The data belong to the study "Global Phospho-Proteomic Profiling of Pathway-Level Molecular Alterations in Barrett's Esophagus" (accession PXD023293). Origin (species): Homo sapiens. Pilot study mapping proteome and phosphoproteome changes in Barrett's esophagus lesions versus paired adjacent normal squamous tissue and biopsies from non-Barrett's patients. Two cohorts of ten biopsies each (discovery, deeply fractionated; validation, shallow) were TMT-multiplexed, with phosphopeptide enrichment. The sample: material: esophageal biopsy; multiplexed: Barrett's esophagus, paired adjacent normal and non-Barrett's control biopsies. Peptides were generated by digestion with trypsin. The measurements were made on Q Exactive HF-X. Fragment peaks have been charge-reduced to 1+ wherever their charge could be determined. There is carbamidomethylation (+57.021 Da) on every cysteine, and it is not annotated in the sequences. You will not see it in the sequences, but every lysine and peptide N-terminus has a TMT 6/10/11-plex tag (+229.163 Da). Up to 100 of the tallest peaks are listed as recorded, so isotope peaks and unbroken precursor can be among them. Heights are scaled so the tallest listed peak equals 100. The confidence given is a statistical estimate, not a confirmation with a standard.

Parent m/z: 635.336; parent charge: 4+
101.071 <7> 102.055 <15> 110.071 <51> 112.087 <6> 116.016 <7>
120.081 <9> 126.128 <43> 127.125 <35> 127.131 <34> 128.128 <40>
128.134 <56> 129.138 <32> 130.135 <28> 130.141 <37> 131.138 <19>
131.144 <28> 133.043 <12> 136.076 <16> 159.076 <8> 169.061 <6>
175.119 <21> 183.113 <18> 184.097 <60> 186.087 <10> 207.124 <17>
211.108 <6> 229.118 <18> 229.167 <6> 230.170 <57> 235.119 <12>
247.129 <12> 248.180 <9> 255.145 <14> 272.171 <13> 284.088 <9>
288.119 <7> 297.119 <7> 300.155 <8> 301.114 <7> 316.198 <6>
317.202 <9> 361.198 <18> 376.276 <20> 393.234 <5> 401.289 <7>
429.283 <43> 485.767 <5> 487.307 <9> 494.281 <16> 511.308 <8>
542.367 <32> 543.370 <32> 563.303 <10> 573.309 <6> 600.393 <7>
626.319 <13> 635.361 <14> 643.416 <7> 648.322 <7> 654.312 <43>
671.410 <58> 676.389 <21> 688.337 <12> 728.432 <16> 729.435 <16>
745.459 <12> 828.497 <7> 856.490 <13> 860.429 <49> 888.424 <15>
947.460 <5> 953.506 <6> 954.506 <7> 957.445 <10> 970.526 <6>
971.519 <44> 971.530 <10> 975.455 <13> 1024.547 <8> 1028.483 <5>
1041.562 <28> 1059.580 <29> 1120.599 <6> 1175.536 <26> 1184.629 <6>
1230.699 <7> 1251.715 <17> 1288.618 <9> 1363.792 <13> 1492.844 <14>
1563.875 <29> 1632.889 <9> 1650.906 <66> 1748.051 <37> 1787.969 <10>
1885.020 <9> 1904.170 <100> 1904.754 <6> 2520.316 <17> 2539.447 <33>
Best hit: YTCPHSAEILAAYRPAVHPR (high)
Modified residues: only the fixed ones | Formula: C111[13C]4H177N32[15N]O30S | Share of listed intensity explained: 50% | Bond coverage: 12 of 19 | Source protein: Chloride intracellular channel protein 3 (CLIC3, O95833) | Position in protein: 217-236 | Precursor neutral mass: 2537.315 Da | Stretches of unproven order: L10-R14, P15-H18
Fragment annotation:
y1	175.119
y2	272.171
y6	676.389
y12	1363.792
y13	1492.844
y14	1563.875
y15	1650.906
y16	1787.969
y17	1885.020
b1	393.234
b2	494.281
b3	654.312
b5	888.424
b6	975.455
b8	1175.536
b9	1288.618
y2-NH3	255.145
y10-NH3	1120.599
y15-H2O	1632.889
b6-H2O	957.445
b7-H2O	1028.483
a3	626.319
a5	860.429
a6	947.460
int SAE	288.119
imm(E)	102.055
imm(H)	110.071
imm(R-NH3)	112.087
imm(C(cam))	133.043
imm(Y)	136.076
whole tag	230.170
tag reporter	126.128
tag reporter	127.125
tag reporter	127.131
tag reporter	128.128
tag reporter	128.134
tag reporter	129.138
tag reporter	130.135
tag reporter	130.141
tag reporter	131.138
tag reporter	131.144